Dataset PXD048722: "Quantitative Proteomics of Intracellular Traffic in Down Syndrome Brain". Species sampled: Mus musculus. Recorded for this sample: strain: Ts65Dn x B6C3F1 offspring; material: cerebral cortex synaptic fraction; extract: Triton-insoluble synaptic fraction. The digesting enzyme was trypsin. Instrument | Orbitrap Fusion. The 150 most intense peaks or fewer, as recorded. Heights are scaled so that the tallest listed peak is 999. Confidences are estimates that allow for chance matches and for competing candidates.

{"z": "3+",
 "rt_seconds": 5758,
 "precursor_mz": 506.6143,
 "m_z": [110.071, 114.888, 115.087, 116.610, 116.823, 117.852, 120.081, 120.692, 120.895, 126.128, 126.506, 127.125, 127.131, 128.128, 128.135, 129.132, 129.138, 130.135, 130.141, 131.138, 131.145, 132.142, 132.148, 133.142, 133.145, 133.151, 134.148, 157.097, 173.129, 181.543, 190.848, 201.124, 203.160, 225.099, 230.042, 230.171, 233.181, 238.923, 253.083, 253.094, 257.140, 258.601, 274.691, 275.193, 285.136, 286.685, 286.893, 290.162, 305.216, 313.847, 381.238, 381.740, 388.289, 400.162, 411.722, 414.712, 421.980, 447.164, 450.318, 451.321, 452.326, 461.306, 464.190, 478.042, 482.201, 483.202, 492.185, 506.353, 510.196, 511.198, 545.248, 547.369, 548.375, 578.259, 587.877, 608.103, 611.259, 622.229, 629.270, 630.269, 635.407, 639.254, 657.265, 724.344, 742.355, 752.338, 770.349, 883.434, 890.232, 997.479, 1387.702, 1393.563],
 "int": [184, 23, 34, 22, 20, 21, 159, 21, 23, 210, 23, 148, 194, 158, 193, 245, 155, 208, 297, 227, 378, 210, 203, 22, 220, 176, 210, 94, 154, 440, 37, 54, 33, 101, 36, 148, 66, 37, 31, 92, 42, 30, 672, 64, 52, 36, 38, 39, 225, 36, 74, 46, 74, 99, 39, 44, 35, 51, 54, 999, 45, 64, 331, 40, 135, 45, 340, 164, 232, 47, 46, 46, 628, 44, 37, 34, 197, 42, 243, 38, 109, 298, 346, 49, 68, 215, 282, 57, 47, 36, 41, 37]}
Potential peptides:
#1 EQDHFLISPK(+304.21) (prob. 99%)
Formula: C63[13C]7H109N15[15N]2O20; Theoretical neutral mass: 1516.8210 Da; Precursor mass error: +0.0 ppm; Explained intensity: 76%; Bond coverage: 6 of 9; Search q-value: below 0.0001; Source protein: Beta-adducin (Add2, Q9QYB8); Position in protein: 164-173; Protein's organism: Mus musculus; Neutral mass: 1516.821 Da; Residues the ladder does not order: E1-H4
Identified fragments: 451.321 y1, 274.691 y2(2+), 548.375 y2, 131.145 tag reporter, 657.265 b5, 492.185 b4-18, 639.254 b5-18, 130.141 tag reporter, 770.349 b6, 129.132 tag reporter, 629.270 a5, 510.196 b4, 131.138 tag reporter, 305.216 intact tag, 133.145 tag reporter, 752.338 b6-18, 132.142 tag reporter, 134.148 tag reporter, 126.128 tag reporter, 130.135 tag reporter, 132.148 tag reporter, 127.131 tag reporter, 128.135 tag reporter, 110.071 imm(H), 133.151 tag reporter, 120.081 imm(F), 128.128 tag reporter, 129.138 tag reporter, 173.129 IS-28 internal, 127.125 tag reporter, 482.201 a4, 635.407 y3, 225.099 DH-28 internal, 400.162 DHF internal, 253.094 DH internal, 742.355 a6, 275.193 y2(2+) M+1, 883.434 b7, 201.124 IS internal, 285.136 HF internal, 511.198 b4 M+1, 483.202 a4 M+1, 452.326 y1 M+1, 257.140 HF-28 internal, 630.269 a5 M+1, 133.142 tag reporter